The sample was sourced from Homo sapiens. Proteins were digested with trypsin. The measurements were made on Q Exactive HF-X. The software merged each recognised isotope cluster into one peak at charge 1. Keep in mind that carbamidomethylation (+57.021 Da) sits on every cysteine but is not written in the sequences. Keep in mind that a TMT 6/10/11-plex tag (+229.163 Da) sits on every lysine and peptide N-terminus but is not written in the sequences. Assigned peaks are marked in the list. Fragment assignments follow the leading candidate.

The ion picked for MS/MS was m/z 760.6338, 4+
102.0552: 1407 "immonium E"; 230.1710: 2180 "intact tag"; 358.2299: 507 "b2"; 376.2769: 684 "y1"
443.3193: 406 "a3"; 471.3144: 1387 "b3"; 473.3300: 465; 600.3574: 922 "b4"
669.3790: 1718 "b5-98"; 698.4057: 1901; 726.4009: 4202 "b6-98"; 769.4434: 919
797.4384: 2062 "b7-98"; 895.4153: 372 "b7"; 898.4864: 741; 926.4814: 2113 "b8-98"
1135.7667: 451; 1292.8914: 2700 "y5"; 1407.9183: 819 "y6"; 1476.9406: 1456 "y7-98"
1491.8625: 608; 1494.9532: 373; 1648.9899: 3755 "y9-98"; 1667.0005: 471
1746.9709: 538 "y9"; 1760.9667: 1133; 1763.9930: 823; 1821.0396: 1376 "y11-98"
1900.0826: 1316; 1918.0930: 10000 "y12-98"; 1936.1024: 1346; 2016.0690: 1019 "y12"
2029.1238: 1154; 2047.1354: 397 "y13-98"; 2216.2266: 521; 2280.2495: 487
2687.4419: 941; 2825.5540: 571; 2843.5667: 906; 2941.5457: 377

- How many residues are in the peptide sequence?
  Residues: 20.

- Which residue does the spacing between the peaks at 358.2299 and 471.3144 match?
  The gap is 113.0845, which matches leucine or isoleucine (L/I), residue mass 113.0841.

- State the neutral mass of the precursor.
  The calculation (m/z − 1.00728) × 4 returns 3038.506 Da.

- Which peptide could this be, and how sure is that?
  AGLES[Phospho]GAEPGDGDS[Phospho]DTTKKK (confident)

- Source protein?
  H/ACA ribonucleoprotein complex subunit DKC1 (DKC1, O60832), residues 481 to 500.

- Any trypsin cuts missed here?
  Uncut after K18 and K19; total 2.

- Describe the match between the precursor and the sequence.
  The m/z calculates to 760.6328, so the error is +1.3 ppm.